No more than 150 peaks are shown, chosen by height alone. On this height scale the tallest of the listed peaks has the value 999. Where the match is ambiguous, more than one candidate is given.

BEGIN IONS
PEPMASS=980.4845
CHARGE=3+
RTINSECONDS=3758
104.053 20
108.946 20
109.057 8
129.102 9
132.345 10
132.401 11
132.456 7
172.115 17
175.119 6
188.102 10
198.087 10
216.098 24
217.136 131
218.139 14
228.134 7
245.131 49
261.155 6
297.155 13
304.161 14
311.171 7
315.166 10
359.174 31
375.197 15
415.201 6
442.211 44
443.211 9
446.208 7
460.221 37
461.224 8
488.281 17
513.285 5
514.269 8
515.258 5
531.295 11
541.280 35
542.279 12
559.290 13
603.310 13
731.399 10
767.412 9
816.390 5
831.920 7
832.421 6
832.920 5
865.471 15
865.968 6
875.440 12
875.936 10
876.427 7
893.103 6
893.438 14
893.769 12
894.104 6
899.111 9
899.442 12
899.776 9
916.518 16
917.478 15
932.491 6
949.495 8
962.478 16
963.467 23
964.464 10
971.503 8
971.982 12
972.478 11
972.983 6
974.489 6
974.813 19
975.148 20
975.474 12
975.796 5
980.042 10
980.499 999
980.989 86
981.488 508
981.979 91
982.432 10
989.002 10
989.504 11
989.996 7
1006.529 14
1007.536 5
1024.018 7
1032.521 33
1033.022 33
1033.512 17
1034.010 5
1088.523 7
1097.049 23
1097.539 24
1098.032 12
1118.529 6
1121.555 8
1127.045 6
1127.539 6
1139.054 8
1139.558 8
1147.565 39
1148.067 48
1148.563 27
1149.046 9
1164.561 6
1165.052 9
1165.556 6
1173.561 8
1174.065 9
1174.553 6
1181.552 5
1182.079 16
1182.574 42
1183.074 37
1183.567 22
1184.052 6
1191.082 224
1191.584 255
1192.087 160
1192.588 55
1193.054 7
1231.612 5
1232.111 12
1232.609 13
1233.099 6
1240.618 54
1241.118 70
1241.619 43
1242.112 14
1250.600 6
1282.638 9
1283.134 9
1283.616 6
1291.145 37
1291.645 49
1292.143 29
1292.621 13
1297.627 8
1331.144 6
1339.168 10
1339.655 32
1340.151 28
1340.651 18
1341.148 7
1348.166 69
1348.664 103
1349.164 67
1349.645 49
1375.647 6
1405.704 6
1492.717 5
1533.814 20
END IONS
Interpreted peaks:
261.155,y2
375.197,y3
188.102,y3++
488.281,y4
603.310,y5
731.399,y6
1006.529,y8
1121.555,y9
1250.600,y10
831.920,y14++
875.440,y15++
989.002,y17++
1032.521,y18++
1097.049,y19++
1147.565,y20++
1191.082,y21++
1240.618,y22++
1291.145,y23++
1348.166,y24++
899.111,y24+++
245.131,b2
359.174,b3
460.221,b4
559.290,b5
129.102,y1-H2O
1088.523,y19-NH3++
1139.054,y20-NH3++
1182.079,y21-H2O++
1182.574,y21-NH3++
1231.612,y22-H2O++
1232.111,y22-NH3++
1282.638,y23-NH3++
1339.655,y24-NH3++
442.211,b4-H2O
541.280,b5-H2O
217.136,a2
531.295,a5
974.489,p-H2O+++
974.813,p-NH3+++
198.087,int NT-H2O
216.098,int NT
228.134,int IN
297.155,int NTV-H2O
315.166,int NTV
104.053,immonium M
218.139,a2 iso1
443.211,b4-H2O iso1
461.224,b4 iso1
542.279,b5-H2O iso1
832.421,y14++ iso1
832.920,y14++ iso2
875.936,y15++ iso1
899.442,y24+++ iso1
899.776,y24+++ iso2
975.148,p-NH3+++ iso1
975.474,p-NH3+++ iso2
989.504,y17++ iso1
1007.536,y8 iso1
1033.022,y18++ iso1
1139.558,y20-NH3++ iso1
1148.067,y20++ iso1
1148.563,y20++ iso2
1183.074,y21-NH3++ iso1
1183.567,y21-NH3++ iso2
1191.584,y21++ iso1
1192.087,y21++ iso2
1192.588,y21++ iso3
1232.609,y22-NH3++ iso1
1241.118,y22++ iso1
1241.619,y22++ iso2
1242.112,y22++ iso3
1283.134,y23-NH3++ iso1
1291.645,y23++ iso1
1292.143,y23++ iso2
1340.151,y24-NH3++ iso1
1340.651,y24-NH3++ iso2
1341.148,y24-NH3++ iso3
1348.664,y24++ iso1
1349.164,y24++ iso2
Putative peptide: MINTVSTESNLSGLNKEDFQKDINNK (high)
Mods: none; Explained intensity: 51%; Observed mass: 2938.432 Da

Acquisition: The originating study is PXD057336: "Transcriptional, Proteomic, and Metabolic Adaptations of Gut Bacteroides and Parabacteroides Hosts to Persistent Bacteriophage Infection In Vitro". Proteins were subjected to digestion with trypsin. How were the spectra acquired? On Orbitrap Exploris 480, using HCD.